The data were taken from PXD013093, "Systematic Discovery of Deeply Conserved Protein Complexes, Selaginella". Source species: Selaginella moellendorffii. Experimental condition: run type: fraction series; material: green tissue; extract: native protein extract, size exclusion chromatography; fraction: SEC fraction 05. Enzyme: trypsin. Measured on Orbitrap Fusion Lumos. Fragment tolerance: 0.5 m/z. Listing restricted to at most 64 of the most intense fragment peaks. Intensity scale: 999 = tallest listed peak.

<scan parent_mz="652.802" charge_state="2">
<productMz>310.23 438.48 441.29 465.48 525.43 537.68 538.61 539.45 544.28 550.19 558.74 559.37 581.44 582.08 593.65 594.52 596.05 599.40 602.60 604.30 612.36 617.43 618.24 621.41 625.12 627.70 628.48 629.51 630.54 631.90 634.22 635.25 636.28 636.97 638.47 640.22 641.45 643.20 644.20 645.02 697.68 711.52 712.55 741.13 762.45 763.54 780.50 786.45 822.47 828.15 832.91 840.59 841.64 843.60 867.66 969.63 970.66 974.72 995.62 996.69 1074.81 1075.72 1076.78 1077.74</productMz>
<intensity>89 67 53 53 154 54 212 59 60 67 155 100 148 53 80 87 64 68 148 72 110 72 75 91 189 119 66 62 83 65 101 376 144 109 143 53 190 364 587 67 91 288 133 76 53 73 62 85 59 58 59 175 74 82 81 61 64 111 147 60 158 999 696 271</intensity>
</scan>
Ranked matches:
1) TSFEEWSKPGH, near certain
Formula: C59H81N15O19 | Monoisotopic mass: 1303.5833 Da | Matched intensity: 27% | Bond coverage: 7 of 10 | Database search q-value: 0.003 | Measured neutral mass: 1303.589 Da | Peptide ends: one end was not made by the enzyme
Matched peaks: [(310.23, "y3"), (438.48, "y4"), (465.48, "b4"), (525.43, "y5"), (594.52, "b5"), (602.60, "y10^2+"), (644.20, "precursor-H2O^2+"), (711.52, "y6"), (712.55, "y6 iso1"), (762.45, "b6-H2O"), (780.50, "b6"), (822.47, "y7-H2O"), (840.59, "y7"), (841.64, "y7 iso1"), (867.66, "b7"), (969.63, "y8"), (995.62, "b8"), (996.69, "b8 iso1")]